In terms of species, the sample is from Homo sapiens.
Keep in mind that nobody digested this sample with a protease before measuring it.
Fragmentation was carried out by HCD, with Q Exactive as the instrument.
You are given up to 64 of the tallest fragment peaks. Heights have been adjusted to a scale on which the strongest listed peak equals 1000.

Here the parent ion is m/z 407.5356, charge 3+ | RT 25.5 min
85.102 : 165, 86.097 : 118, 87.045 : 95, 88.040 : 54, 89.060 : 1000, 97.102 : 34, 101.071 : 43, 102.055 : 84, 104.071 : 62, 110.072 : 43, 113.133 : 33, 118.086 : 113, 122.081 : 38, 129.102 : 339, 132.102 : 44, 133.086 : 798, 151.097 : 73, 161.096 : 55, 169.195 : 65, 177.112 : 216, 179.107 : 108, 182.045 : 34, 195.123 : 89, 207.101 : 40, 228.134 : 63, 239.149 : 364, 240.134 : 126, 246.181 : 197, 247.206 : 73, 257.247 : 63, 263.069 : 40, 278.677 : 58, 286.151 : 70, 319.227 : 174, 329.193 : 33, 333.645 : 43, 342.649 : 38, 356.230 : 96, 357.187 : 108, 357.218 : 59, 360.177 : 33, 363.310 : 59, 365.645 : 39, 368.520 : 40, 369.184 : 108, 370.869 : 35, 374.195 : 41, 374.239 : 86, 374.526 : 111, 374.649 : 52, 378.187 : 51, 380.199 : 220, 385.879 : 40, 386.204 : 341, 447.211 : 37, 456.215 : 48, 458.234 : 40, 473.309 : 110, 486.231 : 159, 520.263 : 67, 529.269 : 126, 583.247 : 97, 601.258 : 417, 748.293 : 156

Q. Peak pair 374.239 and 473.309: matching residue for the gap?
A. A difference of 99.070 is observed; it matches valine (V), residue mass 99.068.

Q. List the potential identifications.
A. REAEDM(ox)VQKV 99%

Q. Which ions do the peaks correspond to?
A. 88.040 immonium D, 101.071 immonium Q, 102.055 immonium E, 118.086 y1, 246.181 y2, 286.151 b2, 329.193 a3, 356.230 y3-H2O, 357.187 b3, 365.645 b6-H2O++, 374.239 y3, 374.649 b6++, 386.204 p-CH4SO+++, 458.234 a4, 473.309 y4, 486.231 b4, 583.247 b5-H2O, 601.258 b5, 748.293 b6

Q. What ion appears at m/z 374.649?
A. Ion: b6++. m/z: 374.649. Corresponds to the first 6 residues (REAEDM), charge 2+.